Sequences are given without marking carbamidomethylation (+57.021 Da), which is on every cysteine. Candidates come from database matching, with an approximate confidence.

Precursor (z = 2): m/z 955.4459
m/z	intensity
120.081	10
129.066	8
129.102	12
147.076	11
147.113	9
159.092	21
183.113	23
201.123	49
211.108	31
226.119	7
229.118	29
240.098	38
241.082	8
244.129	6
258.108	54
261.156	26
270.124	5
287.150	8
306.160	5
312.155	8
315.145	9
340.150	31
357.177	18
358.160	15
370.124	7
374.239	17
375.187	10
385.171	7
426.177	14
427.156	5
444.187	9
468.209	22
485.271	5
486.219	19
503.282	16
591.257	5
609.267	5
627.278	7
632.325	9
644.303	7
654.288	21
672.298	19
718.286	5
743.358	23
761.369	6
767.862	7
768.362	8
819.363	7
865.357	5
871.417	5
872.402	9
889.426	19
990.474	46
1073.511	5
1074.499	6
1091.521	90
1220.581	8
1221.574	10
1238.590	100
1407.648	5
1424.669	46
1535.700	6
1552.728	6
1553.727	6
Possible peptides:
#1 EVEQWFTTQT(fo)EELNK, probable
Cleavages seen: 13 of 14
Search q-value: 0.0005
Protein match: Keratin, type I cuticular Ha1 (KRT31, Q15323)
Residues: 242-256
Protein's organism: Homo sapiens
Observed mass: 1908.877 Da
Order taken from the database: E1-V2
Explained peaks:
120.081: immonium F
129.102: y1-18
147.113: y1
159.092: immonium W
201.123: a2
211.108: b2-18
229.118: b2
240.098: int(EQ-18)
244.129: y2-17
258.108: int(EQ)
261.156: y2
287.150: int(QW-28)
315.145: int(QW)
340.150: b3-18
357.177: int(VEQ)
358.160: b3
374.239: y3
426.177: int(EQW-18)
444.187: int(EQW)
468.209: b4-18
485.271: y4-18
486.219: b4
503.282: y4
591.257: int(EQWF)
632.325: y5
644.303: a5
654.288: b5-18
672.298: b5
743.358: y6-18
761.369: y6
767.862: y12-18^2
768.362: y12-18^2 iso1
819.363: b6
871.417: y7-18
872.402: y7-17
889.426: y7
990.474: y8
1073.511: y9-18
1074.499: y9-17
1091.521: y9
1220.581: y10-18
1221.574: y10-17
1238.590: y10
1407.648: y11-17
1424.669: y11
1535.700: y12-17
1552.728: y12
1553.727: y12 iso1

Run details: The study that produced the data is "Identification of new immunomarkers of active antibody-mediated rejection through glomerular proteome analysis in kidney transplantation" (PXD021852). The sample under study is from Homo sapiens. Sample details: material: laser-microdissected glomeruli from FFPE kidney allograft biopsy. Proteins were cut into peptides with trypsin. Instrument: Orbitrap Fusion Lumos.